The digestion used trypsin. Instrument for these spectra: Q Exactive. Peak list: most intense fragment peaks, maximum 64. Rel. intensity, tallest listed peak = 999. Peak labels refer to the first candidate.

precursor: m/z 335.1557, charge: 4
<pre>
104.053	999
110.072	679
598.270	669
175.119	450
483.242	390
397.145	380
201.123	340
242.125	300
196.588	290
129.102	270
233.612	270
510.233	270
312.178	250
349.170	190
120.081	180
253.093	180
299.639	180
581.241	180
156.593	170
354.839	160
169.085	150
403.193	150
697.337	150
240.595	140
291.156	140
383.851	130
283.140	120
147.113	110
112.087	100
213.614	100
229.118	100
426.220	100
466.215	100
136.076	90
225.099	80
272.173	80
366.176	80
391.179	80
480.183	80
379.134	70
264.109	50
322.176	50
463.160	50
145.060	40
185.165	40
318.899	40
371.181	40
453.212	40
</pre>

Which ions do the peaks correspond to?
104.053 = immonium M, 110.072 = immonium H, 112.087 = immonium R-NH3, 145.060 = int(GS), 156.593 = y2^2+, 175.119 = y1, 201.123 = int(DI-CO), 213.614 = y3^2+, 225.099 = int(SH), 229.118 = int(DI), 233.612 = y4-NH3^2+, 242.125 = y4^2+, 253.093 = int(HD), 299.639 = y5^2+, 312.178 = y2, 349.170 = y6^2+, 354.839 = y9^3+, 366.176 = int(HDI), 383.851 = y10^3+, 397.145 = int(GSHD), 426.220 = y3, 453.212 = int(SHDI), 466.215 = y4-NH3, 483.242 = y4, 581.241 = y5-NH3, 598.270 = y5, 697.337 = y6

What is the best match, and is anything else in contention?
1. MGSHDIVDGNHR (confident, 99%)

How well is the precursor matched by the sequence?
Referenced to the computed m/z of 335.1558, the error is -0.4 ppm.

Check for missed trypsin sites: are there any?
There are none.

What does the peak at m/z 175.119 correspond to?
At m/z 175.119: y1, corresponding to the last residue (R), charge 1+.